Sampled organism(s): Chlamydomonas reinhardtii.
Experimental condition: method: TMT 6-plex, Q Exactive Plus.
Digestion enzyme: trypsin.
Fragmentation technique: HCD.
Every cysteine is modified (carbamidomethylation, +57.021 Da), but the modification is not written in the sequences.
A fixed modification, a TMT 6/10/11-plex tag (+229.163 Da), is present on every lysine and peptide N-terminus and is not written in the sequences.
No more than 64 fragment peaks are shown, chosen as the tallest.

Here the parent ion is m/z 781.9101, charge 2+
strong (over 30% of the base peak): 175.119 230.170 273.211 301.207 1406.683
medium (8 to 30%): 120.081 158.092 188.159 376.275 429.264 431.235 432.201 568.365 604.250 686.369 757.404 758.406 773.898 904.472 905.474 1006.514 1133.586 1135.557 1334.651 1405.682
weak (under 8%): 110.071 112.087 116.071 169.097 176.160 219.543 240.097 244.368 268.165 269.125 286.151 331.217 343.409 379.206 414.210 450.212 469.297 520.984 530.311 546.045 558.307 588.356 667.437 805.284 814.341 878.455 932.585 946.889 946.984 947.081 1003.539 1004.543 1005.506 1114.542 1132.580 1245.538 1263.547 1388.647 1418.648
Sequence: AQEQAFVEQQR (0.99)
PTMs: only the fixed ones
Formula: C64[13C]4H108N19[15N]O22
Backbone bonds with an ion: 9 of 10
Species: Chlamydomonas reinhardtii
Neutral mass: 1561.806 Da
Order not shown by the fragments: none
Annotated peaks: 112.09 (imm R-NH3), 120.08 (imm F), 158.09 (y1-NH3), 175.12 (y1), 230.17 (intact tag), 273.21 (a1), 286.15 (y2-NH3), 301.21 (b1), 414.21 (y3-NH3), 429.26 (b2), 431.24 (y3), 530.31 (a3), 558.31 (b3), 686.37 (b4), 757.40 (b5), 904.47 (b6), 1003.54 (b7), 1005.51 (y8), 1132.58 (b8)